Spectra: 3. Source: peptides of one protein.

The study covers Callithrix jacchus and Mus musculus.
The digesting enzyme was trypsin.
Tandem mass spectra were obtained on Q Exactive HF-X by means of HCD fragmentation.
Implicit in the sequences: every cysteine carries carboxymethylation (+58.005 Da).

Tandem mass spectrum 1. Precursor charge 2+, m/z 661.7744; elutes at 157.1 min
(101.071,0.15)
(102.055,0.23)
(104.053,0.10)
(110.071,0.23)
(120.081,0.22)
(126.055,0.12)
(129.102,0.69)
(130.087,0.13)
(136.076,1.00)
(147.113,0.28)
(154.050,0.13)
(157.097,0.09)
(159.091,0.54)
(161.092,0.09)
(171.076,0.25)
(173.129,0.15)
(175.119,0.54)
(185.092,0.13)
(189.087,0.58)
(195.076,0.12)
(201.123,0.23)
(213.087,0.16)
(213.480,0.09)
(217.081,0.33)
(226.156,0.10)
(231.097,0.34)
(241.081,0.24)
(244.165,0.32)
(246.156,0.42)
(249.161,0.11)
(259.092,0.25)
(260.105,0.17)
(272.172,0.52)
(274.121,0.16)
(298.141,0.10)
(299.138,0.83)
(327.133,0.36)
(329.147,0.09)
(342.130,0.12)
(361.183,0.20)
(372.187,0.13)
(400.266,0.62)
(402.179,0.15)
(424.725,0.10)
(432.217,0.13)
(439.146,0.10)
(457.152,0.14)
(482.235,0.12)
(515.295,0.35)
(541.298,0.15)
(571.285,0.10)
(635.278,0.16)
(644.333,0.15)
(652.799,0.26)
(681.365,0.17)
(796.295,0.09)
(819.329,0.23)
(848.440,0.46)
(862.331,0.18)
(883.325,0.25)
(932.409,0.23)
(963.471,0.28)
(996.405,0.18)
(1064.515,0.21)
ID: YYLSCPM[+15.9949]ESR (almost certain)
Assignments:
175.12	y1
635.28	y5
796.30	y6
883.33	y7
996.41	y8
327.13	b2
571.29	y5-CH4SO
819.33	y7-CH4SO
932.41	y8-CH4SO
299.14	a2
102.06	imm(E)
104.05	imm(M)
136.08	imm(Y)

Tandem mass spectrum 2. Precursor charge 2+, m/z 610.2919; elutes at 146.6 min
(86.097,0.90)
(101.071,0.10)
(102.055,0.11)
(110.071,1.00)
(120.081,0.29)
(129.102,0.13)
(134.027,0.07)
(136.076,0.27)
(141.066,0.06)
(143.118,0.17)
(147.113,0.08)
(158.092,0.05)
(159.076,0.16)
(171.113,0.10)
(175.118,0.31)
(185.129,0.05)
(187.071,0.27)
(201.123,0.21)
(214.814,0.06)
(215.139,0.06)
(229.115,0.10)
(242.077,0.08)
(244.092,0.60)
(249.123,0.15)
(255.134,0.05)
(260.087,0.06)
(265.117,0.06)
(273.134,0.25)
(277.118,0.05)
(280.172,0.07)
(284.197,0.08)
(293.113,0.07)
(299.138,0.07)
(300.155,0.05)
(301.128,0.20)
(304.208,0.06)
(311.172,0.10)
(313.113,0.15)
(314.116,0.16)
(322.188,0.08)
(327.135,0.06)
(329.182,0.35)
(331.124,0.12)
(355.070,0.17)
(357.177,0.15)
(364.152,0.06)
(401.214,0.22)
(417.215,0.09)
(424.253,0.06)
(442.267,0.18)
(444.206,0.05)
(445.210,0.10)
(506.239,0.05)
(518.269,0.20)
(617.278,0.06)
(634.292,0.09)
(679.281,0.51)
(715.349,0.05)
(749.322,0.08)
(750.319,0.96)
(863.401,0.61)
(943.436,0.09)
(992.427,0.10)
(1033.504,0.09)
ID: GEGLLACGTNAR (almost certain)
Assignments:
175.12	y1
518.27	y5
679.28	y6
750.32	y7
863.40	y8
1033.50	y10
187.07	b2
244.09	b3
357.18	b4
158.09	y1-NH3
159.08	a2
329.18	a4
143.12	internal GL-CO
171.11	internal GL
185.13	internal LA
284.20	internal GLL
300.16	internal EGL
86.10	imm(L/I)
102.06	imm(E)

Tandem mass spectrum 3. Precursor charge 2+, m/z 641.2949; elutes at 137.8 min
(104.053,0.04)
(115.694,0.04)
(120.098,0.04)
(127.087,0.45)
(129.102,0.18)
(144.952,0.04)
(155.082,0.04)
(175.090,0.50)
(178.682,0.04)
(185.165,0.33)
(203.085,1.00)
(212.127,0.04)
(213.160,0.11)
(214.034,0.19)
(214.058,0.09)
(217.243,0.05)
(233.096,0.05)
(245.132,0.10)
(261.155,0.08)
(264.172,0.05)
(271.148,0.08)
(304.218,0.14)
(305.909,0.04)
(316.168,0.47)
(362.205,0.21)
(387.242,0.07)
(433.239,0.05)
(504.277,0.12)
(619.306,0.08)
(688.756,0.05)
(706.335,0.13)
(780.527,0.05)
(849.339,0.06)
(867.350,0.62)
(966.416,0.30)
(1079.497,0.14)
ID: AMLVCSDAATNK (almost certain)
Assignments:
261.16	y2
362.21	y3
433.24	y4
504.28	y5
619.31	y6
706.34	y7
867.35	y8
966.42	y9
1079.50	y10
203.09	b2
316.17	b3
849.34	b8
129.10	y1-H2O
175.09	a2
185.17	internal LV-CO
213.16	internal LV
245.13	internal ML
104.05	imm(M)

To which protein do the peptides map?
Semaphorin-7A (SEMA7A, U3NLN1, Callithrix jacchus).

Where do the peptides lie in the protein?
GEGLLACGTNAR (133-144), AMLVCSDAATNK (283-294), YYLSCPMESR (558-567).

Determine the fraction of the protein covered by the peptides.
Covered: 34 of 662 residues = 5%.